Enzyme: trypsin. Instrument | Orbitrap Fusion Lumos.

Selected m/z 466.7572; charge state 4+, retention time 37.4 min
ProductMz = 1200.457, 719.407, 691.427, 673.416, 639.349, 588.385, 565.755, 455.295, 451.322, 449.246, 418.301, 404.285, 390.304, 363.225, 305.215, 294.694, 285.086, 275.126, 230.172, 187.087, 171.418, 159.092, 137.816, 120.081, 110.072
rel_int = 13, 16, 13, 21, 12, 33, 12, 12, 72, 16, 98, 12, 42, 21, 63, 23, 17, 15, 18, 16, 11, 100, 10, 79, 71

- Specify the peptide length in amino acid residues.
  It has 10 residues.

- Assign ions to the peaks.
  y1 451.32, y2 588.39, y2^2+ 294.69, y3^2+ 363.23, y5^2+ 449.25, b1 418.30, b3 719.41, a1 390.30, internal HH 275.13, H immonium 110.07, F immonium 120.08, W immonium 159.09, tag ion 305.22

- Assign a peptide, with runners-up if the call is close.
  (+304.21)-LWDTFGDHHK(+304.21) 0.99

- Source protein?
  Rho-related BTB domain-containing protein 1 (Rhobtb1, Q9DAK3), residues 82 to 91 (shared; other genes: 1).